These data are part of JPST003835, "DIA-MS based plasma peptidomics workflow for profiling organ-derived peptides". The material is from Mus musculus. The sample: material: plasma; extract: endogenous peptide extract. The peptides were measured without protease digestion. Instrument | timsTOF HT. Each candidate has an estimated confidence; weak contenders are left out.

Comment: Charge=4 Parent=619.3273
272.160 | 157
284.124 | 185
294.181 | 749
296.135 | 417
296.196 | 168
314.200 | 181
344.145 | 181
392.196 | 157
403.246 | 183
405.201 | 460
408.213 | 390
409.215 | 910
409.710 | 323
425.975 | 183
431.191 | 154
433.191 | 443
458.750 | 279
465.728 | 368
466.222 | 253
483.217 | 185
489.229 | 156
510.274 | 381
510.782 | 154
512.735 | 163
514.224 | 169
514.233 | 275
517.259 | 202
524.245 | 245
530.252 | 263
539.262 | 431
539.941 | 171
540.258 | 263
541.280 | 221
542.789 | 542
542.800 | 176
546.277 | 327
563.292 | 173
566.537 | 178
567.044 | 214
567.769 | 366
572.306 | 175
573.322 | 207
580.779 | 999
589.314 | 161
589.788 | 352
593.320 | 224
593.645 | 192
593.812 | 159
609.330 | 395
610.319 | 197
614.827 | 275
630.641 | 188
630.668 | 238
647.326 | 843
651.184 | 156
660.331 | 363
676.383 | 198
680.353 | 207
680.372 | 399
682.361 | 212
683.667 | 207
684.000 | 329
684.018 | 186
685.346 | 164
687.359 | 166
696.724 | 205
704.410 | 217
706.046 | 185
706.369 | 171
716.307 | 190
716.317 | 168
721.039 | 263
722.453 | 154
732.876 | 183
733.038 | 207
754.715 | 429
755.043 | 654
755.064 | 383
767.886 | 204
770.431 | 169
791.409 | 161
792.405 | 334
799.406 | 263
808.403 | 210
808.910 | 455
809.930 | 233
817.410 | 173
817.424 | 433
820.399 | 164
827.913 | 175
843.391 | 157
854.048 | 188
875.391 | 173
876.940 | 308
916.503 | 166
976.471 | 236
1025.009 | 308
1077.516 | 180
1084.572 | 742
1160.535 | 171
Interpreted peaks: y2+ +KF 294.181; y3+ +D 409.215; y5+ +SL 609.330; y6+ +A 680.353; y7+ +H 817.424; y8+ +V 916.503; y8++ 458.750; y10+ +PA 1084.572; y10++ 542.789; y11++ +T 593.320; y15++ 808.403; y16++ +H 876.940; y17+++ +H 630.641; y20+++ +LAS 721.039; y21+++ +T 754.715; y7-H2O+ 799.406; b3-H2O+ 296.196; b7-H2O+ 704.410; p-H2O++++ 614.827; internal LAS 272.160; internal PAD 284.124; internal ASH 296.135; internal PADF 431.191; internal ASHH 433.191; internal PAVHAS 563.292; y21+++ isotope 755.043
Candidates, best first:
  LVTLASHHPADFTPAVHASLDKF - near certain, 99%
Calculated monoisotopic mass: 2473.2754 Da
Mass error: +1.9 ppm
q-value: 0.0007
Neutral mass: 2473.280 Da
Residues whose order the peaks leave open: L1-V2, L4-S6, P9-F12, P14-A15, S19-L20, K22-F23